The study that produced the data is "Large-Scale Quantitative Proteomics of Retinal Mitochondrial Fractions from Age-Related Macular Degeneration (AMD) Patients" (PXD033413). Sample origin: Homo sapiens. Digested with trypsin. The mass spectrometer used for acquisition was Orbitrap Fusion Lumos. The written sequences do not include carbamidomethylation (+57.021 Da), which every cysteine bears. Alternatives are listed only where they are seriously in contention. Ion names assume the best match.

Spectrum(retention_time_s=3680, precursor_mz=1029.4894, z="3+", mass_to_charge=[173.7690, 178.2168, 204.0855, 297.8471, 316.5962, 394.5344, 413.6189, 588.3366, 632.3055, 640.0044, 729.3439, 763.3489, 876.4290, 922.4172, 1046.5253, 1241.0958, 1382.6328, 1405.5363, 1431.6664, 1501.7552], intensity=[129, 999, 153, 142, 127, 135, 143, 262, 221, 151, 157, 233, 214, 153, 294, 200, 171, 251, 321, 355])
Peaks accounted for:
- y8, 632.3055
- y9 +M, 763.3489
- y10 +L, 876.4290
- y12 +GL, 1046.5253
- y16, 1501.7552
- y26²⁺, 1241.0958
- y29²⁺ +PGE, 1382.6328
- b16²⁺, 729.3439
Top hit: GAPPPGEPGLSHSGSEQPEQTGLLMGGASGGAR
Estimated probability: 90%
Modifications: none; Chemical formula: C128H204N40O47S; Theoretical neutral mass: 3085.4523 Da; Precursor mass error: -1.9 ppm; Share of listed intensity explained: 38%; Bonds covered: 8 of 32; Source protein: Basal cell adhesion molecule (BCAM, P50895); Protein positions: 586-618; Order not fixed by the main ion series: G1-P4, P5-E7, P8-E16, P18-T21, G22-L23, G26-R33